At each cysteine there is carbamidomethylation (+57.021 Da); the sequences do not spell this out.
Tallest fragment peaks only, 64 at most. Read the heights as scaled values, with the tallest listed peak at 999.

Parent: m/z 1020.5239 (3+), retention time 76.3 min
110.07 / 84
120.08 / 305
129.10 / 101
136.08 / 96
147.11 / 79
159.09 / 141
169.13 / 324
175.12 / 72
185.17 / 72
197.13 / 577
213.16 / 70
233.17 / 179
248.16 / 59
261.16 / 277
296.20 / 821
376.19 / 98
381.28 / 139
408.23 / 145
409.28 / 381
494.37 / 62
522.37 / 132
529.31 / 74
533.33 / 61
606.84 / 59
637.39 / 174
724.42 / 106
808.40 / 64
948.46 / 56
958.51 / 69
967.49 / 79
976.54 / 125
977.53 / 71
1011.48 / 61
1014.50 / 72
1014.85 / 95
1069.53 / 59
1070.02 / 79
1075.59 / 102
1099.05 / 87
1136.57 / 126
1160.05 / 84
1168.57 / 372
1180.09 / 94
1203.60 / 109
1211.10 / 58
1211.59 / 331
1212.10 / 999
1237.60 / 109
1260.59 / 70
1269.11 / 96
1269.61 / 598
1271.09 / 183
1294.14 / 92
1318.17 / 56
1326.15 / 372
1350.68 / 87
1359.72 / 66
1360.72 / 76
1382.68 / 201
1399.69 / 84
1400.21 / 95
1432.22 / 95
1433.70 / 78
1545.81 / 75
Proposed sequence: PVVILDSPTGM(+15.99)SSDVWFHVQESVATLTK [probable]
Modifications: oxidation on M11
Monoisotopic mass: 3058.5321 Da
Precursor mass error: +5.8 ppm
Matched intensity: 76%
Bonds covered: 16 of 27
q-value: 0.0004
Observed mass: 3058.550 Da
Order taken from the database: P1-V2, P8-T9, G10-M11, S12-V15, Q20-V23, A24-L26
Interpreted peaks: [(147.11, "y1"), (248.16, "y2"), (533.33, "y5"), (976.54, "y9"), (1075.59, "y10"), (606.84, "y11++"), (1359.72, "y12"), (1545.81, "y13"), (967.49, "y17++"), (1069.53, "y19++"), (1168.57, "y21++"), (1212.10, "y22++"), (1269.61, "y23++"), (1326.15, "y24++"), (1382.68, "y25++"), (1432.22, "y26++"), (197.13, "b2"), (296.20, "b3"), (409.28, "b4"), (522.37, "b5"), (637.39, "b6"), (724.42, "b7"), (129.10, "y1-H2O"), (958.51, "y9-H2O"), (1136.57, "y21-CH4SO++"), (1160.05, "y21-NH3++"), (1180.09, "y22-CH4SO++"), (1237.60, "y23-CH4SO++"), (1260.59, "y23-H2O++"), (1294.14, "y24-CH4SO++"), (1350.68, "y25-CH4SO++"), (1400.21, "y26-CH4SO++"), (169.13, "a2"), (494.37, "a5"), (1014.50, "prec-H2O+++"), (1014.85, "prec-NH3+++"), (185.17, "VI-CO internal"), (213.16, "VI internal"), (110.07, "H immonium"), (120.08, "F immonium"), (159.09, "W immonium"), (1360.72, "y12 isotope")]

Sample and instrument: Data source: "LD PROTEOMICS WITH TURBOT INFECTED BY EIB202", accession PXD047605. Material from Scophthalmus maximus was analysed. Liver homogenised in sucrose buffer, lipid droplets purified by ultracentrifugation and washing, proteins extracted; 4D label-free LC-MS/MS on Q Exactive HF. The sample: material: liver lipid droplets; time: 48 hours post-injection; treatment: PBS injection (control). Proteins were digested with trypsin. Peptides were fragmented with HCD and the spectra were recorded on Q Exactive HF.